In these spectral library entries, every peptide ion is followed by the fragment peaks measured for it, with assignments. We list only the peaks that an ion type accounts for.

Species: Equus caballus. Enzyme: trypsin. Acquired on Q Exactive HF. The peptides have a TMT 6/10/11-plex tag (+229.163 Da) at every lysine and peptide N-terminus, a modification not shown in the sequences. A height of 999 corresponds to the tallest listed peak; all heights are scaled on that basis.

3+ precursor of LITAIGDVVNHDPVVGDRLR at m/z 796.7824
110.072, 722 <H immonium>
158.092, 54 <y1-17>
169.133, 179 <internal PV-28>
175.119, 329 <y1>
197.128, 132 <internal PV>
230.170, 999 <intact tag>
252.109, 89 <internal NH>
253.093, 157 <internal HD>
288.203, 134 <y2>
315.259, 137 <a1>
343.254, 273 <b1>
367.136, 112 <internal NHD>
427.277, 68 <y3-17>
444.304, 204 <y3>
456.274, 575 <y8^2>
456.338, 188 <b2>
557.386, 158 <b3>
599.325, 49 <y5-17>
610.411, 57 <b4-18>
624.348, 50 <internal PVVGDR>
628.423, 309 <b4>
698.393, 68 <y6-17>
739.414, 67 <b12^2>
741.507, 136 <b5>
798.529, 62 <b6>
893.532, 216 <y8-18>
894.518, 256 <y8-17>
911.541, 192 <y8>
913.555, 538 <b7>
1012.624, 146 <b8>
1111.692, 60 <b9>
1225.736, 55 <b10>
Posterior probability: 0.99